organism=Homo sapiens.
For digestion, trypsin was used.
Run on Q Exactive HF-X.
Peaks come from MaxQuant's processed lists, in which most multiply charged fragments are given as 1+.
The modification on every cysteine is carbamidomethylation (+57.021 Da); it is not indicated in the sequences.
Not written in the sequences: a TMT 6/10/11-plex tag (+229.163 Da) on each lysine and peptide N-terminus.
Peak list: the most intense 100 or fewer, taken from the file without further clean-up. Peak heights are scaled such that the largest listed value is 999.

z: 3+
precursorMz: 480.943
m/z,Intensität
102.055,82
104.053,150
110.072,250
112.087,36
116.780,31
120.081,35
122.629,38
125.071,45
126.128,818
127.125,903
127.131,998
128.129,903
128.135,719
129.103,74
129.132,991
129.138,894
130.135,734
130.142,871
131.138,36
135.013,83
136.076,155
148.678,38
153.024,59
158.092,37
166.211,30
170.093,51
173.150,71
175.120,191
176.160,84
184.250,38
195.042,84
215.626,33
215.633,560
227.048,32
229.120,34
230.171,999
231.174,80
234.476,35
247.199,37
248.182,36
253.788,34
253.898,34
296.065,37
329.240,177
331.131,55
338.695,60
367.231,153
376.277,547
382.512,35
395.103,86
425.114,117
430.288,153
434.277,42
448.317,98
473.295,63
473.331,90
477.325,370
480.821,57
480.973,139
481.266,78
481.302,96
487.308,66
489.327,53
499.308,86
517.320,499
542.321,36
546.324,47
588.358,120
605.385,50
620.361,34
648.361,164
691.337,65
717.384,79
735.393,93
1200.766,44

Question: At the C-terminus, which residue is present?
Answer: Lysine (K).

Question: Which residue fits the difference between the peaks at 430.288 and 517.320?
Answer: The gap amounts to 87.032; the matching residue is serine (S) at residue mass 87.032.

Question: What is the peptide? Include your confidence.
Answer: VTSMSTQTK (0.99)

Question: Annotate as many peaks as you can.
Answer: 376.277 is y1, 477.325 is y2, 605.385 is y3, 329.240 is b1, 430.288 is b2, 517.320 is b3, 648.361 is b4, 735.393 is b5, 588.358 is y3-NH3, 499.308 is b3-H2O, 717.384 is b5-H2O, 489.327 is a3, 104.053 is immonium M, 230.171 is intact tag, 126.128 is reporter ion, 127.125 is reporter ion, 127.131 is reporter ion, 128.129 is reporter ion, 128.135 is reporter ion, 129.132 is reporter ion, 129.138 is reporter ion, 130.135 is reporter ion, 130.142 is reporter ion, 131.138 is reporter ion, 231.174 is intact tag 13C

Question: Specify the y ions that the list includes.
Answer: y1, y2 and y3.

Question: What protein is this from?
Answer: Charged multivesicular body protein 2b (CHMP2B, Q9UQN3), residues 82 to 90.

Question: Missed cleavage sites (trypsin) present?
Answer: Missed cleavages: none.

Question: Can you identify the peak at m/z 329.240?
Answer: The annotation at m/z 329.240 is b1, which stands for the first residue (V), charge 1+.